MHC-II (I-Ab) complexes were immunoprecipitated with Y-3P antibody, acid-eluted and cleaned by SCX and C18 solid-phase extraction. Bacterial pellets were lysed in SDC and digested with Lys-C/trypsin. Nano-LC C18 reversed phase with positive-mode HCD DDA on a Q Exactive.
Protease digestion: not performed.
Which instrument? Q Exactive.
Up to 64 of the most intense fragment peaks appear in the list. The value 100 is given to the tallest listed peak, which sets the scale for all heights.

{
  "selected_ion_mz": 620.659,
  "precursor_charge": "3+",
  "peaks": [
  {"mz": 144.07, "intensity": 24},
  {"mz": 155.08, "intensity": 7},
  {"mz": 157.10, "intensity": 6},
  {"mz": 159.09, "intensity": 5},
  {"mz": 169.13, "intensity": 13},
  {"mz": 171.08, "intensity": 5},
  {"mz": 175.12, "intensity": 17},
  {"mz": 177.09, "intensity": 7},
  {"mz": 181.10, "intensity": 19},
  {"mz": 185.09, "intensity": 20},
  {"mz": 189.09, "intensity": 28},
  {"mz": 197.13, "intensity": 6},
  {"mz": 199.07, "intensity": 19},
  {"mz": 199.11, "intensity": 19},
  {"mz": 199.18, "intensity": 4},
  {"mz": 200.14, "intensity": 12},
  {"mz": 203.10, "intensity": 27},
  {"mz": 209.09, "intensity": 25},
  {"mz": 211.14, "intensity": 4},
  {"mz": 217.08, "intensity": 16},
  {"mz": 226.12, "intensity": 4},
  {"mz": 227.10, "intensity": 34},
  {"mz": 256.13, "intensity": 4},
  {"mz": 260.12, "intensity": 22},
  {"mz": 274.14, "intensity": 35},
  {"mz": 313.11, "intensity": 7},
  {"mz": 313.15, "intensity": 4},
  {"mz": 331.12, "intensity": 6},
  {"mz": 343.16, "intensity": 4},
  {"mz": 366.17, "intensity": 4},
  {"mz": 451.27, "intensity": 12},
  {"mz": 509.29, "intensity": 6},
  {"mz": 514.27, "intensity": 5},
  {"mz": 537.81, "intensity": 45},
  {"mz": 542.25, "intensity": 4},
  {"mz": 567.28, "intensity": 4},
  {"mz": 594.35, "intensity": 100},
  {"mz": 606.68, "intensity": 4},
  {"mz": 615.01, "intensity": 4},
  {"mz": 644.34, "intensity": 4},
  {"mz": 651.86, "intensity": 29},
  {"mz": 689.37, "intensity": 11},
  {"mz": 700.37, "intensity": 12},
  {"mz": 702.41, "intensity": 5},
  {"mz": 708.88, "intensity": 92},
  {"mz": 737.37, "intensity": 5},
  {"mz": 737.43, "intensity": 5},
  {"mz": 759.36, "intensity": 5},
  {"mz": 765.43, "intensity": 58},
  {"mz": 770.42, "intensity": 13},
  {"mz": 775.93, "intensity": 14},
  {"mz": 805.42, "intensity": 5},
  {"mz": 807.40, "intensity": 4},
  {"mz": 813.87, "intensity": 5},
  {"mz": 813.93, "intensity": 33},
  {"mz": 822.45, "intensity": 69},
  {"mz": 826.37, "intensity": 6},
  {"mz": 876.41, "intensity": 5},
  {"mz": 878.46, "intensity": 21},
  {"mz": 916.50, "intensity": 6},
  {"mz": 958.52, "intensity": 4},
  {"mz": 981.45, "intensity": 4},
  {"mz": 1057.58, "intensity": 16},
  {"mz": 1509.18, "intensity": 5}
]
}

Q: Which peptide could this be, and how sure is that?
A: DTNLNDLGPRALEIYR (very strong)

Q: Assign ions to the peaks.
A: {"y1": 175.12, "y3": 451.27, "y8++": 509.29, "y9++": 537.81, "y10++": 594.35, "y11++": 651.86, "y12++": 708.88, "y13++": 765.43, "y14++": 822.45, "b2": 217.08, "b3": 331.12, "y9-NH3": 1057.58, "y12-NH3++": 700.37, "y14-NH3++": 813.93, "b2-H2O": 199.07, "b3-H2O": 313.11, "a2": 189.09, "internal GP": 155.08, "internal LND": 343.16}

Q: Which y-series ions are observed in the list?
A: y1, y3, y8, y9, y10, y11, y12, y13 and y14.

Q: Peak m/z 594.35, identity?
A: That's y10++ at m/z 594.35, in other words the last 10 residues (LGPRALEIYR), charge 2+.

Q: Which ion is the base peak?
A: That's y10++ at m/z 594.35, in other words the last 10 residues (LGPRALEIYR), charge 2+.

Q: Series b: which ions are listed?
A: b2 and b3.